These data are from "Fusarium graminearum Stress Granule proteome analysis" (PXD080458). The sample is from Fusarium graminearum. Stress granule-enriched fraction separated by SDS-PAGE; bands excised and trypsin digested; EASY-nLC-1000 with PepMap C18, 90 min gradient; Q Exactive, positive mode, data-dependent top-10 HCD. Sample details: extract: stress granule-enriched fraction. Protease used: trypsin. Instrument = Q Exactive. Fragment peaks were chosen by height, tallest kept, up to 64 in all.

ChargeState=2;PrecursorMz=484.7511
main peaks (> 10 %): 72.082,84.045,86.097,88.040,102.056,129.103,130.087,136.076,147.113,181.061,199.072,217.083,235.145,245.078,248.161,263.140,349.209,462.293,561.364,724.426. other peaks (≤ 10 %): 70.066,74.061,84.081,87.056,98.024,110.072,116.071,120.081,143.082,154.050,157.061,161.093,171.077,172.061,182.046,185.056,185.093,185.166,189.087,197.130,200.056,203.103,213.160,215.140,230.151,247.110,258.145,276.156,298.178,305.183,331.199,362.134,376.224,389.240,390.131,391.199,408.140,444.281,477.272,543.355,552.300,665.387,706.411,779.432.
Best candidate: DEYVLTTK (99%)
Modifications: none
Chemical formula: C43H69N9O16
Calculated monoisotopic mass: 967.4862 Da
Error: +1.5 ppm
Bond coverage: 6 of 7
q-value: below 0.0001
From protein: NADP-dependent oxidoreductase domain-containing protein (FUG_LOCUS144991, A0A2H3GDA2)
Location: 86-93
Measured neutral mass: 967.488 Da
Order not shown by the fragments: D1-E2
Peaks accounted for: a2 at 217.083 | imm(Y) at 136.076 | b2 at 245.078 | y4 at 462.293 | y3 at 349.209 | y6 at 724.426 | y2 at 248.161 | y5 at 561.364 | y1 at 147.113 | imm(L/I) at 86.097 | internal YV at 263.140 | internal YV-CO at 235.145 | y1-H2O at 129.103 | a1 at 88.040 | imm(E) at 102.056 | imm(V) at 72.082 | imm(E-H2O) at 84.045 | y1-NH3 at 130.087 | y4-H2O at 444.281 | imm(K-NH3) at 84.081 | y2-H2O at 230.151 | b3 at 408.140 | internal YVL at 376.224 | imm(T) at 74.061 | internal VL-CO at 185.166 | y3-H2O at 331.199 | internal LT-H2O at 197.130 | internal VL at 213.160 | internal LT at 215.140 | internal YVLT at 477.272 | y6-H2O at 706.411 | internal TT-H2O at 185.093 | internal TT at 203.103 | b3-H2O at 390.131 | y5-H2O at 543.355